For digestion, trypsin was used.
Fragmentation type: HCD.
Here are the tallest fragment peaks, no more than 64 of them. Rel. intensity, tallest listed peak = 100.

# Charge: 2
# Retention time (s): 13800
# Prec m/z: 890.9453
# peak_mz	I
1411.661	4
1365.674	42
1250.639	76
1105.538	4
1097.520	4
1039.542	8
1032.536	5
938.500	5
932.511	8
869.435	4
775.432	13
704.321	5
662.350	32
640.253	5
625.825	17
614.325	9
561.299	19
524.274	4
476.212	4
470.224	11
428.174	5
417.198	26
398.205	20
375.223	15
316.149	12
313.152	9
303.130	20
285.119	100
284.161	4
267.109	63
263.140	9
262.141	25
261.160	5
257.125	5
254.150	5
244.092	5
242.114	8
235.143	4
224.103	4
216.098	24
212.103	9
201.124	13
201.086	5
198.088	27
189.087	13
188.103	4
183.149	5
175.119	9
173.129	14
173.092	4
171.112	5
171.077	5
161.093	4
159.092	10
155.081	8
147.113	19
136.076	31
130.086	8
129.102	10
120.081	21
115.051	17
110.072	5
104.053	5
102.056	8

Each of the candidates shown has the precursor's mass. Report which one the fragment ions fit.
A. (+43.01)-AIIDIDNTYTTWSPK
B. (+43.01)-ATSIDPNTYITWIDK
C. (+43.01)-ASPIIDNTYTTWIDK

The answer is (+43.01)-ATSIDPNTYITWIDK, option B. How many b and y ions does each candidate match? 3 for A, 14 for B and 6 for C.

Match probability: 99%
Assigned peaks:
m/z 147.113: y(1)+
m/z 262.141: y(2)+
m/z 375.223: y(3)+
m/z 561.299: y(4)+
m/z 662.350: y(5)+
m/z 775.432: y(6)+
m/z 938.500: y(7)+
m/z 1039.542: y(8)+
m/z 1250.639: y(10)+
m/z 625.825: y(10)++
m/z 1365.674: y(11)+
m/z 115.051: b(1)+
m/z 216.098: b(2)+
m/z 303.130: b(3)+
m/z 129.102: y(1)-H2O+
m/z 130.086: y(1)-NH3+
m/z 198.088: b(2)-H2O+
m/z 285.119: b(3)-H2O+
m/z 398.205: b(4)-H2O+
m/z 188.103: a(2)+
m/z 161.093: internal TS-CO
m/z 171.077: internal TS-H2O
m/z 173.129: internal SI-CO
m/z 189.087: internal TS
m/z 201.124: internal SI
m/z 212.103: internal PN
m/z 313.152: internal PNT
m/z 316.149: internal SID
m/z 417.198: internal TSID
m/z 428.174: internal DPNT
m/z 476.212: internal PNTY
m/z 136.076: imm(Y)
m/z 159.092: imm(W)